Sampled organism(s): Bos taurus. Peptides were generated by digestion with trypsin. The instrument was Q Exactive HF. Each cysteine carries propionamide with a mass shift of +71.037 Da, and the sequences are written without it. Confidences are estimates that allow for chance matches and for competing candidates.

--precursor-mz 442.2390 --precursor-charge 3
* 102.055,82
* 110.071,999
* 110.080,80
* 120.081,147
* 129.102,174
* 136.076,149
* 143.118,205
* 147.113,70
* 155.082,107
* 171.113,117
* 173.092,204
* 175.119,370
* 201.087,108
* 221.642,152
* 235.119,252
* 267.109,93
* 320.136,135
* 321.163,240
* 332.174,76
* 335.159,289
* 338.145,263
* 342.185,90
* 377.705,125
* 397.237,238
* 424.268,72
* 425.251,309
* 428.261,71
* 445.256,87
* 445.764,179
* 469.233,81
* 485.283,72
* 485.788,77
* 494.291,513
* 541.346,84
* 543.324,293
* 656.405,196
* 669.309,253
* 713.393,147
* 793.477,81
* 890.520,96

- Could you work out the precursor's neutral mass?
  With 1.00728 as the proton mass, (m/z − 1.00728) × 3 = 1323.695 Da.

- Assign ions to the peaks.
  175.119 -> y1+ +R | 221.642 -> y4++ +PGI | 543.324 -> y5+ +T | 656.405 -> y6+ +L | 397.237 -> y7++ +H | 890.520 -> y8+ +P | 445.764 -> y8++ | 494.291 -> y9++ +P | 201.087 -> b2+ +AE | 338.145 -> b3+ +H | 669.309 -> b6+ +PPH | 335.159 -> b6++ | 424.268 -> y4-H2O+ | 425.251 -> y4-NH3+ | 485.283 -> y9-H2O++ | 320.136 -> b3-H2O+ | 173.092 -> a2+ | 143.118 -> internal-GI-CO | 155.082 -> internal-PG | 171.113 -> internal-GI | 235.119 -> internal-HP | 267.109 -> internal-EH | 332.174 -> internal-HPP | 445.256 -> internal-PPHL | 469.233 -> internal-HPPH | 102.055 -> E immonium | 110.071 -> H immonium | 485.788 -> y9-H2O++ iso1

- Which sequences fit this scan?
  AEHPPHLTPGIR
Assignment confidence: highly likely

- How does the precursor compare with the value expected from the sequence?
  The error is -7.2 ppm, given a calculated m/z of 442.2422.

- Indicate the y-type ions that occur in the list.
  y1, y4, y5, y6, y7, y8 and y9.

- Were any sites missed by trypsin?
  No.

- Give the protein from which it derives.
  Phosphoserine phosphatase (PSPH, Q2KHU0), residues 81 to 92.